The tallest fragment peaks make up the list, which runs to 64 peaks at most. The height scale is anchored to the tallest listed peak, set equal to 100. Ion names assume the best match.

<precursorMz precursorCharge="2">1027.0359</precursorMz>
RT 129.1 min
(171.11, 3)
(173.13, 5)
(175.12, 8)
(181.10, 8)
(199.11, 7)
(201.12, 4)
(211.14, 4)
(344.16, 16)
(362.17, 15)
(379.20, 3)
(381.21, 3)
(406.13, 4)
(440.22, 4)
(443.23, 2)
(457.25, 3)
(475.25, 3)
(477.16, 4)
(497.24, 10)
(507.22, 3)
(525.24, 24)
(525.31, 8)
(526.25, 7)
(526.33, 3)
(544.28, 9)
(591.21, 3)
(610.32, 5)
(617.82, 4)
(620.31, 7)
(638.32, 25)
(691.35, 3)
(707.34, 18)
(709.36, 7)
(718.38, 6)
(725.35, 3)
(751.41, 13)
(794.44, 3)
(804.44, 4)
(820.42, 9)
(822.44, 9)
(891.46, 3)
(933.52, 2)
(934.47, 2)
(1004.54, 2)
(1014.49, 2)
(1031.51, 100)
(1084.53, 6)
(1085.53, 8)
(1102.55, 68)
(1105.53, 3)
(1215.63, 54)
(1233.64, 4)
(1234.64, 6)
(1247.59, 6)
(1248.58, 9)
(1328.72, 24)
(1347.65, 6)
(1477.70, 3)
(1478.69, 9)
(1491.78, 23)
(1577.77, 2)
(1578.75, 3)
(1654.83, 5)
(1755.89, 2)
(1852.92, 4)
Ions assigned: 171.11 internal-PT-CO, 173.13 a2, 175.12 y1, 181.10 internal-PT-H2O, 199.11 internal-PT, 201.12 b2, 211.14 internal-IP, 344.16 internal-PTY-H2O, 362.17 internal-PTY, 381.21 b4-H2O, 440.22 internal-YYI, 475.25 internal-IPTY, 525.24 internal-PTYY, 544.28 b5-H2O, 638.32 internal-PTYYI, 707.34 b6-H2O, 718.38 y7, 725.35 b6, 751.41 internal-PTYYII, 820.42 b7-H2O, 1004.54 b9-H2O, 1031.51 y10, 1084.53 y11-H2O, 1085.53 y11-NH3, 1102.55 y11, 1215.63 y12, 1328.72 y13, 1491.78 y14, 1654.83 y15, 1755.89 y16
Putative peptide: SIPTYYIIAPSEASSNLAR, probability 99%
Molecular formula: C92H145N23O30
Calculated mass: 2052.0528 Da
Precursor mass error: +2.2 ppm
Intensity explained: 76%
Bonds covered: 10 of 18
Protein's organism: Aquifex aeolicus
Cleavage: one end was not made by the enzyme
Residues whose order the peaks leave open: S1-I2, P10-E12, A13-A18

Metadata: The sample was obtained from Aquifex aeolicus. The sample: strain: VF5; material: cells; medium: SME mineral medium with thiosulfate under H2/CO2; time: late exponential phase; extract: total protein extract (5% SDS), S-Trap digestion. The proteins had been digested by trypsin. MS/MS on Q Exactive, fragmentation by HCD.